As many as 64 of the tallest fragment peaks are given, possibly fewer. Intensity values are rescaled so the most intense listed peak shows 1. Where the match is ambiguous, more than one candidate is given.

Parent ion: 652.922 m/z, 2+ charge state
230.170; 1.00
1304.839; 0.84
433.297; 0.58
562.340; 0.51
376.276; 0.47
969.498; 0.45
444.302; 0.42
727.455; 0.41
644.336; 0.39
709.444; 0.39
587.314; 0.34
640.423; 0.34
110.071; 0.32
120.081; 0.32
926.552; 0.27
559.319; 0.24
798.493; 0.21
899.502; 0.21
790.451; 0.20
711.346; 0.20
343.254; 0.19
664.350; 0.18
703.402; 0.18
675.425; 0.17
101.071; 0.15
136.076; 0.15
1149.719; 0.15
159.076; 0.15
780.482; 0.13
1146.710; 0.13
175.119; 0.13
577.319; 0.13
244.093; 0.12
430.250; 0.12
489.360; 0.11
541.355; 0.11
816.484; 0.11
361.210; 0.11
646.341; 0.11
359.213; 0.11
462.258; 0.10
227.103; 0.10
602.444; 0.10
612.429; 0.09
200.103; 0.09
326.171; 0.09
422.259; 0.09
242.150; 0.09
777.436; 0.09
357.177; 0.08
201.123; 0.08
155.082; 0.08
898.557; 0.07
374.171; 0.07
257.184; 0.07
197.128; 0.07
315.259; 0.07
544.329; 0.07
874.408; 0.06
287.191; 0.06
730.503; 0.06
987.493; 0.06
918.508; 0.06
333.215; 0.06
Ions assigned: 376.276 (y1); 489.360 (y2); 602.444 (y3); 730.503 (y4); 361.210 (b1); 462.258 (b2); 703.402 (b4); 816.484 (b5); 333.215 (a1); 1304.839 (precursor); 101.071 (Imm-Q); 230.170 (whole tag)
Possible sequences:
1) [+229.1629]-MTLQLIK[+229.1629]: strong
Explained intensity: 26%
Backbone bonds with an ion: 6 of 6
Source protein: Suppressor of SWI4 1 homolog (PPAN, Q9NQ55)
Taxon: Homo sapiens
Precursor neutral mass: 1303.829 Da
Residues whose order the peaks leave open: none

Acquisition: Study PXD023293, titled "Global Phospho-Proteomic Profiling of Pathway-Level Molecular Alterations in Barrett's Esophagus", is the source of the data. Sampled organism(s): Homo sapiens. Recorded for this sample: material: esophageal biopsy; multiplexed: Barrett's esophagus, paired adjacent normal and non-Barrett's control biopsies. Digested with trypsin. Instrument for these spectra: Q Exactive HF-X. Fragment peaks have been charge-reduced to 1+ wherever their charge could be determined.